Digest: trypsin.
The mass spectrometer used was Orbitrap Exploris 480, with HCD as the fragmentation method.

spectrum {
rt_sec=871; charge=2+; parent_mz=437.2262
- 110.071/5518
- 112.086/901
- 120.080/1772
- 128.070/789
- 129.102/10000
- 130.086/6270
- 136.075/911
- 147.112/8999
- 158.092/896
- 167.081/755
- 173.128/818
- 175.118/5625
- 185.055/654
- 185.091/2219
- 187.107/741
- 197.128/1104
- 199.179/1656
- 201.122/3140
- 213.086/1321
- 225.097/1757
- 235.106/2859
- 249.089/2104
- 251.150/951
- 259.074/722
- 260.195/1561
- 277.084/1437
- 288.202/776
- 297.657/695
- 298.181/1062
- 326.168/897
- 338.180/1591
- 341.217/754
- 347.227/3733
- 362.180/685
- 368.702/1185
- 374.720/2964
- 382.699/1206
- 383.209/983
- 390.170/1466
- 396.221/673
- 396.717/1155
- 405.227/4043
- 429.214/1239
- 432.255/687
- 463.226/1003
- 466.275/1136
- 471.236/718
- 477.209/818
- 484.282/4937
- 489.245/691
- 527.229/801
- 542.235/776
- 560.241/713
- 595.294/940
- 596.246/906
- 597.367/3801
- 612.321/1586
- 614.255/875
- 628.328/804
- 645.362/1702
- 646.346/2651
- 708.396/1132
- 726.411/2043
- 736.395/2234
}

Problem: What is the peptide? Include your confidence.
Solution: M[Oxidation]ELHSLK [firm]

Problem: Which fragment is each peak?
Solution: 147.112 [y1] | 260.195 [y2] | 347.227 [y3] | 484.282 [y4] | 597.367 [y5] | 726.411 [y6] | 277.084 [b2] | 390.170 [b3] | 527.229 [b4] | 614.255 [b5] | 129.102 [y1-H2O] | 130.086 [y1-NH3] | 466.275 [y4-H2O] | 708.396 [y6-H2O] | 213.086 [b2-CH4SO] | 259.074 [b2-H2O] | 326.168 [b3-CH4SO] | 463.226 [b4-CH4SO] | 596.246 [b5-H2O] | 249.089 [a2] | 405.227 [precursor-CH4SO++] | 338.180 [int LHS] | 110.071 [imm. H]

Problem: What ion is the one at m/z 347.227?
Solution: What appears at m/z 347.227 is y3, namely the last 3 residues (SLK), charge 1+.

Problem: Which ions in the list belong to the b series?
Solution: b2, b3, b4 and b5.

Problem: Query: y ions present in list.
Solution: y1, y2, y3, y4, y5 and y6.